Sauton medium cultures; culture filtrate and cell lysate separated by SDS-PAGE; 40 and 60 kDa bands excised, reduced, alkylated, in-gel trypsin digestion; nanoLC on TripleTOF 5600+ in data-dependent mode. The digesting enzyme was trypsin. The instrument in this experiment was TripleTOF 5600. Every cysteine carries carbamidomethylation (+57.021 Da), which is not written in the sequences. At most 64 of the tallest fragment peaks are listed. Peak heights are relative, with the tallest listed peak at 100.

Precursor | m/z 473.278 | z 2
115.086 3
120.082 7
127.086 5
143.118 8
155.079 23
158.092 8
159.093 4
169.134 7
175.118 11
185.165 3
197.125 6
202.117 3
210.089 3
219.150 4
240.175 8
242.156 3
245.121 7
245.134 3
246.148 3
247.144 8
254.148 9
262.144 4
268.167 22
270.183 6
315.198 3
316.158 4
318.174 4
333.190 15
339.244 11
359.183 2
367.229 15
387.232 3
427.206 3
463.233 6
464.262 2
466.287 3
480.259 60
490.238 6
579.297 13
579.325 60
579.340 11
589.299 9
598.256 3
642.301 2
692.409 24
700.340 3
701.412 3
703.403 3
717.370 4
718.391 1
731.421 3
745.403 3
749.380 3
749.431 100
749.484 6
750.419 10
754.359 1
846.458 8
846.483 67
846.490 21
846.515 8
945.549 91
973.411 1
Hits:
1) VPGIVFASR (99%)
Modified residues: none
Formula: C44H72N12O11
Theoretical neutral mass: 944.5444 Da
Matched intensity: 77%
Bond coverage: 8 of 8
Neutral mass: 944.541 Da
Residues whose order the peaks leave open: none
Ion assignments: 120.082 imm(F) | 127.086 int PG-28 | 155.079 int PG | 158.092 y1-17 | 169.134 a2 | 175.118 y1 | 197.125 b2 | 219.150 int VF-28 | 245.121 y2-17 | 247.144 int VF | 254.148 b3 | 262.144 y2 | 268.167 int PGI | 270.183 int GIV | 316.158 y3-17 | 333.190 y3 | 339.244 a4 | 367.229 b4 | 463.233 y4-17 | 464.262 p-18^2 | 466.287 b5 | 480.259 y4 | 579.325 y5 | 692.409 y6 | 731.421 y7-18 | 749.431 y7 | 846.483 y8 | 945.549 p